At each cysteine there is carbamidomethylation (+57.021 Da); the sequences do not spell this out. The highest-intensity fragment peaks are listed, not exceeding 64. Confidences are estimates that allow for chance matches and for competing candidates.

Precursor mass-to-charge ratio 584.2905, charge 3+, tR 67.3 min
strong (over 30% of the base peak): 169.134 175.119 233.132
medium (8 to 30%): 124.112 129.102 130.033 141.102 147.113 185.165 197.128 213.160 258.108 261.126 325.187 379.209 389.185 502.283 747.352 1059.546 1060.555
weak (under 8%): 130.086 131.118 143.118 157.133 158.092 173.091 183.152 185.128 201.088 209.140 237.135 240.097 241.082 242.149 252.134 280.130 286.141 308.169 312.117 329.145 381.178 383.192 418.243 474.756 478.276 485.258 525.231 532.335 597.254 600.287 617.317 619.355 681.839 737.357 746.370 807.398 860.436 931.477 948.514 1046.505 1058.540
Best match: M[Oxidation]LQEAVDALFDNGRR - 0.90
Error: +1.6 ppm; Bonds covered: 6 of 14; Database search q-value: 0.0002; Neutral mass: 1749.850 Da
Fragment matches: 233.132 is a2; 175.119 is y1; 261.126 is b2; 502.283 is y4; 389.185 is b3; 197.128 is b2-CH4SO; 747.352 is y6-NH3; 325.187 is b3-CH4SO; 258.108 is int(QE); 617.317 is y5; 474.756 is y8++; 1046.505 is y9-NH3; 286.141 is int(AVD); 329.145 is int(QEA); 600.287 is y5-NH3; 681.839 is y12++; 860.436 is y7-NH3; 948.514 is y8; 242.149 is int(LQ); 485.258 is y4-NH3; 931.477 is y8-NH3; 746.370 is y6-H2O; 201.088 is int(EA); 157.133 is int(AL-CO); 737.357 is y13-NH3++; 185.128 is int(AL); 173.091 is int(EA-CO); 240.097 is int(QE-H2O); 158.092 is y1-NH3

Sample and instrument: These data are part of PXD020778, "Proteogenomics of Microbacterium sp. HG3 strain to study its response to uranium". Organism of origin: Microbacterium sp. Sample details: strain: HG3. Protease used: trypsin. Instrument for these spectra: Q Exactive HF.